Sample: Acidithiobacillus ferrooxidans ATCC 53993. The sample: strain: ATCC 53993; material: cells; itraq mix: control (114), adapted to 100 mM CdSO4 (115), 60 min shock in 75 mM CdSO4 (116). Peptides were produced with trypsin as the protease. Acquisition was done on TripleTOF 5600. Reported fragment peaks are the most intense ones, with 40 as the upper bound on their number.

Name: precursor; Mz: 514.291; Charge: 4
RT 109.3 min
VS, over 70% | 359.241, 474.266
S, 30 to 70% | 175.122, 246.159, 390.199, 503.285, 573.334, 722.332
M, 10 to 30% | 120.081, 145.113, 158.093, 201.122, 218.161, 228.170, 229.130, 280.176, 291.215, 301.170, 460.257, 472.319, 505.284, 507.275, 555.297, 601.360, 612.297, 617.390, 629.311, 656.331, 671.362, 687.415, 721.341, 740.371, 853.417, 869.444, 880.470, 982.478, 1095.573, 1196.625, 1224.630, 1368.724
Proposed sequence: (+144.10)-TILENAAREPEIVDLAR (very strong)
Molecular formula: C86[13C]3H152N25[15N]O29 | Calculated mass: 2053.1290 Da | Backbone bonds with an ion: 8 of 16 | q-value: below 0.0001 | Protein's organism: Acidithiobacillus ferrooxidans | Measured neutral mass: 2053.135 Da
Peak assignments: 158.093 = y1-NH3; 175.122 = y1; 218.161 = a1; 229.130 = y2-NH3; 246.159 = b1; 359.241 = b2; 472.319 = b3; 474.266 = y4; 573.334 = y5; 601.360 = b4; 1368.724 = b11